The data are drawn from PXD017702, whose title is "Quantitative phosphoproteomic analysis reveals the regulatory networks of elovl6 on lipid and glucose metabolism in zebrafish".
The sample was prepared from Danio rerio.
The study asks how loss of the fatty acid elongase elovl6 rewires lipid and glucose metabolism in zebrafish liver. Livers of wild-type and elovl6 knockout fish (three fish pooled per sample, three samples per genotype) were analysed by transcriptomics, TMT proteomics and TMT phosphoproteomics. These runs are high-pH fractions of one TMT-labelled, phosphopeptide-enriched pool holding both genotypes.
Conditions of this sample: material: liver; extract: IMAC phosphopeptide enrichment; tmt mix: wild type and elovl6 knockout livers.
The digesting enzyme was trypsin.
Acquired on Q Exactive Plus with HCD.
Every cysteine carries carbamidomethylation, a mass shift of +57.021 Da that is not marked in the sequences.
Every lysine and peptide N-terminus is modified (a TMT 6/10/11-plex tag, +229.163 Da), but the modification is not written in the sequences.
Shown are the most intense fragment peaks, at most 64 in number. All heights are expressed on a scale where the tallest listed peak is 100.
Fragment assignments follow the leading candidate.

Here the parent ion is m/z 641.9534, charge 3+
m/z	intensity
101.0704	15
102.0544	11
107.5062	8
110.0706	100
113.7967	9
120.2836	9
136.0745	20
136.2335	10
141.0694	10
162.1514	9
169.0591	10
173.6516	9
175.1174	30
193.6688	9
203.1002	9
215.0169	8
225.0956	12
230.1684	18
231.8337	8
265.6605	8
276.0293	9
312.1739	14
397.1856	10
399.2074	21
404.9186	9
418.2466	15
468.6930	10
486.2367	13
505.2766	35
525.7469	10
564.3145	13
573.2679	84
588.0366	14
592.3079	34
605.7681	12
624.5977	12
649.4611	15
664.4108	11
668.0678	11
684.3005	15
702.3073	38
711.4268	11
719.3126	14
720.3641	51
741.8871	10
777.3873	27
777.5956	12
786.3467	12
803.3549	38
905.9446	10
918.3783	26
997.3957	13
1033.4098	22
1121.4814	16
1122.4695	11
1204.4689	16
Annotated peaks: imm H = 110.07 | y5 = 573.27 | b5 = 720.36 | y7 = 803.35 | y6 = 702.31 | b3 = 505.28 | b4 = 592.31 | y1 = 175.12 | b6 = 777.39 | y8 = 918.38 | y9 = 1033.41 | y3 = 399.21 | cleaved tag = 230.17 | b9 = 1121.48 | y11 = 1204.47 | b2 = 418.25 | imm Q = 101.07 | y6-18 = 684.30 | y2 = 312.17 | a4 = 564.31 | y4 = 486.24 | internal SH = 225.10 | imm E = 102.05
Candidates, best first:
- STSSQGNDDTESSSHR | 99%
PTMs: only the fixed ones
Calculated monoisotopic mass: 1922.8405 Da
Precursor error: -1.1 ppm
Backbone bonds with an ion: 14 of 15
Protein's organism: Danio rerio
Precursor neutral mass: 1922.838 Da
Residues the ladder does not order: S1-T2